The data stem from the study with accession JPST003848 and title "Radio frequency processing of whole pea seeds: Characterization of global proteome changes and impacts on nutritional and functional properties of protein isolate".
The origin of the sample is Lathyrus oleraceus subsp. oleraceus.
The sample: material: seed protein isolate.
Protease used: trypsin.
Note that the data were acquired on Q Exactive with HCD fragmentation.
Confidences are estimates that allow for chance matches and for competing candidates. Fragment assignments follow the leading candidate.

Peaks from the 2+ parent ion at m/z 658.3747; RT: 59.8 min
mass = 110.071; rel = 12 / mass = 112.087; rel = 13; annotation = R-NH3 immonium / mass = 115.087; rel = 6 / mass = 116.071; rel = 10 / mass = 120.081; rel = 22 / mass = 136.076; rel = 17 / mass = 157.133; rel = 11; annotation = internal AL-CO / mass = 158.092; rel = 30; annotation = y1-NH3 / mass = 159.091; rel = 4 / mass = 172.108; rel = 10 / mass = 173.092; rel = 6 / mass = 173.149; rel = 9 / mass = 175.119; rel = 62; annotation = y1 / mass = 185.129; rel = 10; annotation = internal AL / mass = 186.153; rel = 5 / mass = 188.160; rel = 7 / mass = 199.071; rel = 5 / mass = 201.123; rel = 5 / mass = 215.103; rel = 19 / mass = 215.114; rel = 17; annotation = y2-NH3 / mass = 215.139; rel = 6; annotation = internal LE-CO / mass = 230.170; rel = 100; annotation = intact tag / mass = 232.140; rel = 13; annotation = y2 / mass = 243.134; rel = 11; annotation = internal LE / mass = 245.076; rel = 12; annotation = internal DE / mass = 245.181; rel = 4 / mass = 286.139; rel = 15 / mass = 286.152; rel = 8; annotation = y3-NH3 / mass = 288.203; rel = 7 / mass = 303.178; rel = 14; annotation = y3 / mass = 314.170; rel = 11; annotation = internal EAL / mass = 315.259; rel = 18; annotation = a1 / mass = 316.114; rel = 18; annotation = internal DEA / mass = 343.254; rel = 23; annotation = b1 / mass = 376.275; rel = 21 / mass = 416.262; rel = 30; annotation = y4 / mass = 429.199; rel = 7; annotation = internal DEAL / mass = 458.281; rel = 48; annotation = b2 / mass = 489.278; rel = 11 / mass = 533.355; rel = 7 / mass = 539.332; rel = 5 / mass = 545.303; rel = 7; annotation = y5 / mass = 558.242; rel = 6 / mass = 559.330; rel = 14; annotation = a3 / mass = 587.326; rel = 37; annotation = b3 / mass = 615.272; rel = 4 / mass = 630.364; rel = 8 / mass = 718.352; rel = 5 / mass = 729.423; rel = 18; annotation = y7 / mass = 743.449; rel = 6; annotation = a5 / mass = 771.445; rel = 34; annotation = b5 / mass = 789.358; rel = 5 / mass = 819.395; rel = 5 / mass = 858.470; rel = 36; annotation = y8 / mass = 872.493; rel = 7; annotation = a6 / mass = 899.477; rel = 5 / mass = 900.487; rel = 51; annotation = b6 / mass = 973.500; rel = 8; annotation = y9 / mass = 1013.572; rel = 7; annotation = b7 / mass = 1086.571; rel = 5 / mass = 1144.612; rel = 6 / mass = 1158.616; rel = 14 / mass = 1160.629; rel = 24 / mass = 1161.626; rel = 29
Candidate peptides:
* [TMT6plex]-LDEALEIAGR (confidence 99%)
Modifications: a TMT 6/10/11-plex tag on the N-terminus
Molecular formula: C54[13C]4H99N14[15N]O19
Precursor mass error: +0.2 ppm
Backbone bonds with an ion: 8 of 9
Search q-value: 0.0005
Protein: histone deacetylase (KIW84_060565, A0A9D4W001)
Precursor neutral mass: 1314.735 Da
Residues the ladder does not order: A4-L5